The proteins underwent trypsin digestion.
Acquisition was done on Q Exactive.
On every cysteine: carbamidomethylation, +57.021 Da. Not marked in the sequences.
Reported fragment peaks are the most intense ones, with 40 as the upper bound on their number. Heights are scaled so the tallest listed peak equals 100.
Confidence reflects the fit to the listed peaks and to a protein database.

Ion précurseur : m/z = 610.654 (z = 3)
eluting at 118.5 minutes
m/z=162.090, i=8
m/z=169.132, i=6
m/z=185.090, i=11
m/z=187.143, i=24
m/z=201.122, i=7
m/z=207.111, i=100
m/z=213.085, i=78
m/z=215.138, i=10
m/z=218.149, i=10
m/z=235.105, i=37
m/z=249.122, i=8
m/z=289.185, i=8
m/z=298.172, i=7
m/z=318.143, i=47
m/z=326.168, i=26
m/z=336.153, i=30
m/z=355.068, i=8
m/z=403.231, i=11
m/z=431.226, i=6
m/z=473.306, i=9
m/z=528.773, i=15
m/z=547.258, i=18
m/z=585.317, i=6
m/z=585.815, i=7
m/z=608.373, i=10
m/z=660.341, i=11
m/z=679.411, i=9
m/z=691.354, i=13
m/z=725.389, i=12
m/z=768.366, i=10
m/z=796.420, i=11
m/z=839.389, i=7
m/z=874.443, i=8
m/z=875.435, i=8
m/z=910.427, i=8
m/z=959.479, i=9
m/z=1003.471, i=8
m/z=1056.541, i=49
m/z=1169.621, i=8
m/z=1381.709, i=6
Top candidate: SFTLPDLPYAHDALAAK
Estimated probability: 0.99
Calculated monoisotopic mass: 1828.9359 Da
Explained intensity: 80%
Bond coverage: 11 of 16
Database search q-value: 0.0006
Assigned peaks: {"207.111": "a2+", "213.085": "int(PD)", "1056.541": "y10+", "318.143": "b3-H2O+", "235.105": "b2+", "336.153": "b3+", "326.168": "int(LPD)", "187.143": "int(TL-CO)", "528.773": "y10++", "691.354": "y13++", "725.389": "y7+", "796.420": "y8+", "185.090": "int(PD-CO)", "218.149": "y2+", "215.138": "int(TL)", "473.306": "y5+", "959.479": "y9+", "249.122": "int(FT)", "289.185": "y3+", "1169.621": "y11+", "585.815": "y11++ iso1", "201.122": "y2-NH3+", "431.226": "b4-H2O+", "585.317": "y11++", "1381.709": "y13+"}